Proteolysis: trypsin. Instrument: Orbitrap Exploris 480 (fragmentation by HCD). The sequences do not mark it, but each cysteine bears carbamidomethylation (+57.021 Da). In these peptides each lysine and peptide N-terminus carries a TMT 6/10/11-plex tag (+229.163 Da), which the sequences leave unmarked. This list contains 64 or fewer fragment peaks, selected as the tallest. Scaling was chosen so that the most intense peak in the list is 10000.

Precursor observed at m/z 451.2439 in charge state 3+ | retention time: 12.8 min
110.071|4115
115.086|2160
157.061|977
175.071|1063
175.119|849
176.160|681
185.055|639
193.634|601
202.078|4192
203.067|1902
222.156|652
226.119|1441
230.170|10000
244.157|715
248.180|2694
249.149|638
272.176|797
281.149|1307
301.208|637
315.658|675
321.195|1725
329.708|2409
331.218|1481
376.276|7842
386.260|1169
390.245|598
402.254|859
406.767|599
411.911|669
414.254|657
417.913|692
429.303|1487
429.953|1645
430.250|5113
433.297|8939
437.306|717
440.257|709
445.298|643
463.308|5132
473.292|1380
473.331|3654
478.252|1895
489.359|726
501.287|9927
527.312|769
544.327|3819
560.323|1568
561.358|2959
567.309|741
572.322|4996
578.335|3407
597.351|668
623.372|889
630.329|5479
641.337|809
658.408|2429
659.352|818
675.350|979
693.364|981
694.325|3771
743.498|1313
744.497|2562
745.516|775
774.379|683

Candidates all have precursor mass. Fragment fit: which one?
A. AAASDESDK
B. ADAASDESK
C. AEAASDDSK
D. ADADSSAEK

Option C, AEAASDDSK.

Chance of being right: 0.90
Annotated peaks:
| m/z | ion |
|---|---|
| 230.170 | tag ion |
| 301.208 | b1+ |
| 376.276 | y1+ |
| 402.254 | a2+ |
| 430.250 | b2+ |
| 445.298 | y2-H2O+ |
| 463.308 | y2+ |
| 473.292 | a3+ |
| 501.287 | b3+ |
| 544.327 | a4+ |
| 560.323 | y3-H2O+ |
| 572.322 | b4+ |
| 578.335 | y3+ |
| 659.352 | b5+ |
| 675.350 | y4-H2O+ |
| 693.364 | y4+ |
| 774.379 | b6+ |